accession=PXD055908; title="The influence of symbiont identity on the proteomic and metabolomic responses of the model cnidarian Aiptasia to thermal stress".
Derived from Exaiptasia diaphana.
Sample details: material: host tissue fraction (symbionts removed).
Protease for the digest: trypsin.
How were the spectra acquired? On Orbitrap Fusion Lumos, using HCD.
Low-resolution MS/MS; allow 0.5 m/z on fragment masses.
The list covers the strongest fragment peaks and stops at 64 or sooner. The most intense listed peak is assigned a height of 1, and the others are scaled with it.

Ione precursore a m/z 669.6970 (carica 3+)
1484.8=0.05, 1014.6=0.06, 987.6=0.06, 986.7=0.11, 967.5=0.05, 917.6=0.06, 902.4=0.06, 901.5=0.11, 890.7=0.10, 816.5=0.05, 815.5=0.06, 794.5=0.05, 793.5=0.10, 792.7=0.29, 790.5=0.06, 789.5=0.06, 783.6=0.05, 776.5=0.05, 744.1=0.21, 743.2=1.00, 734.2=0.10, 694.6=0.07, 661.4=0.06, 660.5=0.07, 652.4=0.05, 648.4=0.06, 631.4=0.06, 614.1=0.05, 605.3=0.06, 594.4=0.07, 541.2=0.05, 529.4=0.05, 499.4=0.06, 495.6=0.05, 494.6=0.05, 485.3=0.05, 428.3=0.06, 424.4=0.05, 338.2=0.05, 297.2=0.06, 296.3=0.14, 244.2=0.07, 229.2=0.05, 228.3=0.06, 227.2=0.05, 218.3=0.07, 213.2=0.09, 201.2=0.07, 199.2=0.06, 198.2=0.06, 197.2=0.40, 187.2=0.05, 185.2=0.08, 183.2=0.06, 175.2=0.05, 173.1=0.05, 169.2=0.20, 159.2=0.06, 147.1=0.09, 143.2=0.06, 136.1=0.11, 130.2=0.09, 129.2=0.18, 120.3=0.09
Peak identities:
129.2	b2 or y1-H2O
147.1	y1
201.2	y2-NH3
218.3	y2
228.3	b3
424.4	b5
529.4	y5-H2O
631.4	y6-NH3
648.4	y6
694.6	y13²⁺
734.2	y14-H2O²⁺
743.2	y14²⁺
776.5	y7
792.7	y15²⁺
890.7	y17²⁺
986.7	y9
987.6	y9 13C
1484.8	y14
Proposed peptides:
  AGVPVVPGTENPIKTAEEAK	99%
Mods: none; Error: +0.4 ppm; From protein: Pyruvate carboxylase (A0A913X010); Residues: 174-193; Order not shown by the fragments: A1-V3, P4-V5, G8-N11, P12-I13, T15-E18